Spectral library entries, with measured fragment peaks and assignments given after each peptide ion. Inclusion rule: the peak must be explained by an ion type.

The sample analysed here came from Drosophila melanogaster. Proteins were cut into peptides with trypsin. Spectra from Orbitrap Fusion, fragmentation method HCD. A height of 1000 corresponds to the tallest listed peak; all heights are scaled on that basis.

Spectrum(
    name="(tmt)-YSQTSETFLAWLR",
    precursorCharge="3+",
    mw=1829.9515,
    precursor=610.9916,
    peakList=[(120.0808, 570, "F immonium"), (158.0924, 56, "y1-NH3"), (159.0916, 213, "W immonium"), (171.0763, 77, "TS-H2O internal"), (175.1189, 434, "y1"), (189.0869, 59, "TS internal"), (199.0712, 101, "SE-H2O internal"), (217.0817, 91, "SE internal"), (221.1282, 178, "TF-CO internal"), (230.1699, 185, "cleaved tag"), (233.1646, 78, "FL-CO internal"), (249.1230, 103, "TF internal"), (258.1233, 152, "AW internal"), (261.1594, 54, "FL internal"), (271.1761, 170, "y2-NH3"), (288.2026, 141, "y2"), (365.2380, 88, "a1"), (371.2072, 85, "LAW internal"), (393.2329, 324, "b1"), (452.2701, 63, "a2"), (457.2552, 132, "y3-NH3"), (462.2544, 116, "b2-H2O"), (474.2816, 437, "y3"), (480.2649, 460, "b2"), (528.2922, 54, "y4-NH3"), (545.3187, 1000, "y4"), (580.3286, 180, "a3"), (590.3130, 78, "b3-H2O"), (608.3235, 750, "b3"), (658.4028, 918, "y5"), (681.3760, 155, "a4"), (691.3605, 233, "b4-H2O"), (709.3709, 511, "b4"), (768.4086, 73, "a5"), (778.3925, 254, "b5-H2O"), (796.4033, 322, "b5"), (805.4712, 530, "y6"), (897.4508, 132, "a6"), (906.5188, 485, "y7"), (925.4459, 369, "b6"), (998.4979, 53, "a7"), (1008.4826, 340, "b7-H2O"), (1017.5500, 88, "y8-H2O"), (1026.4928, 232, "b7"), (1035.5610, 218, "y8"), (1122.5923, 97, "y9"), (1173.5610, 63, "b8")]
)
Reliability: 99%

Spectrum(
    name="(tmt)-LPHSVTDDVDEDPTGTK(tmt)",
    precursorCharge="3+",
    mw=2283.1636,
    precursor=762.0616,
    peakList=[(159.1128, 33, "SV-CO internal"), (171.1128, 79, "PT-CO internal"), (187.1076, 63, "SV internal"), (199.1076, 45, "PT internal"), (217.0817, 55, "TD internal"), (230.1700, 343, "cleaved tag"), (235.1188, 94, "PH internal"), (245.0765, 44, "DE internal"), (289.1862, 266, "b3^2"), (315.2590, 86, "a1"), (323.6969, 356, "b4-H2O^2"), (332.1084, 129, "TDD internal"), (332.7021, 429, "b4^2"), (343.2538, 368, "b1"), (360.1032, 36, "DED internal"), (366.7258, 92, "y5^2"), (373.2310, 129, "b5-H2O^2"), (376.2753, 276, "y1"), (382.2364, 91, "b5^2"), (403.1821, 35, "SVTD internal"), (423.7549, 102, "b6-H2O^2"), (431.1766, 42, "VTDD internal"), (432.7601, 58, "b6^2"), (440.3065, 101, "b2"), (477.3229, 168, "y2"), (481.2682, 72, "b7-H2O^2"), (490.2737, 183, "b7^2"), (516.3337, 34, "y3-H2O"), (534.3445, 548, "y3"), (538.7818, 126, "b8-H2O^2"), (547.7871, 622, "b8^2"), (549.3706, 80, "a3"), (577.3655, 286, "b3"), (597.3216, 33, "b9^2"), (617.3815, 66, "y4-H2O"), (635.3922, 436, "y4"), (645.8295, 34, "b10-H2O^2"), (654.8345, 120, "b10^2"), (664.3976, 175, "b4"), (714.4344, 94, "y5-H2O"), (732.4449, 1000, "y5"), (745.4554, 38, "b5-H2O"), (776.8697, 34, "b12^2"), (847.4721, 109, "y6"), (958.5046, 34, "y7-H2O"), (976.5152, 50, "y7"), (979.5407, 51, "b7"), (1091.5409, 80, "y8"), (1094.5671, 116, "b8"), (1308.6622, 37, "b10"), (1552.7316, 33, "b12")]
)
Reliability: 99%

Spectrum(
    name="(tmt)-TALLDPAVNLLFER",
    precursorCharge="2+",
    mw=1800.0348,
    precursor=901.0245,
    peakList=[(120.0807, 200, "F immonium"), (169.0967, 29, "PA internal"), (175.1188, 199, "y1"), (214.1183, 26, "VN internal"), (230.1698, 694, "cleaved tag"), (303.2220, 74, "a1"), (331.2168, 121, "b1"), (374.2590, 90, "a2"), (382.2079, 64, "PAVN internal"), (402.2545, 230, "b2"), (487.3432, 54, "a3"), (495.2917, 61, "PAVNL internal"), (515.3384, 188, "b3"), (628.4221, 87, "b4"), (743.4492, 474, "b5"), (911.5379, 107, "b7"), (1010.6030, 26, "b8"), (1058.5972, 1000, "y9"), (1124.6462, 29, "b9"), (1173.6249, 57, "y10"), (1286.7056, 58, "y11")]
)
Reliability: 99%

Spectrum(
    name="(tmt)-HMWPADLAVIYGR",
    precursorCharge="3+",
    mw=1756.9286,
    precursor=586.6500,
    peakList=[(136.0757, 89, "Y immonium"), (141.1022, 109, "PA-CO internal"), (143.1178, 57, "AV-CO internal"), (158.0924, 79, "y1-NH3"), (159.0917, 445, "W immonium"), (169.0971, 103, "PA internal"), (171.1127, 50, "AV internal"), (175.1189, 206, "y1"), (201.1233, 61, "DL-CO internal"), (215.1137, 94, "y2-NH3"), (229.1181, 61, "DL internal"), (230.1700, 433, "cleaved tag"), (232.1402, 75, "y2"), (284.1237, 686, "PAD internal"), (284.1964, 68, "LAV internal"), (300.1550, 107, "ADL internal"), (339.2337, 127, "a1"), (342.6776, 193, "b3^2"), (367.2286, 782, "b1"), (378.1766, 185, "y3-NH3"), (391.2041, 235, "b4^2"), (395.2032, 265, "y3"), (397.2076, 75, "PADL internal"), (399.2231, 47, "DLAV internal"), (468.2448, 84, "PADLA internal"), (470.2746, 147, "a2"), (484.2359, 242, "b6^2"), (491.2605, 41, "y4-NH3"), (498.2691, 1000, "b2"), (508.2872, 406, "y4"), (607.3557, 502, "y5"), (656.3535, 232, "a3"), (678.3927, 537, "y6"), (684.3484, 682, "b3"), (791.4767, 279, "y7"), (906.5038, 317, "y8"), (967.4657, 211, "b6"), (977.5410, 180, "y9"), (1074.5933, 154, "y10"), (1075.5959, 187, "y10 13C")]
)
Reliability: 99%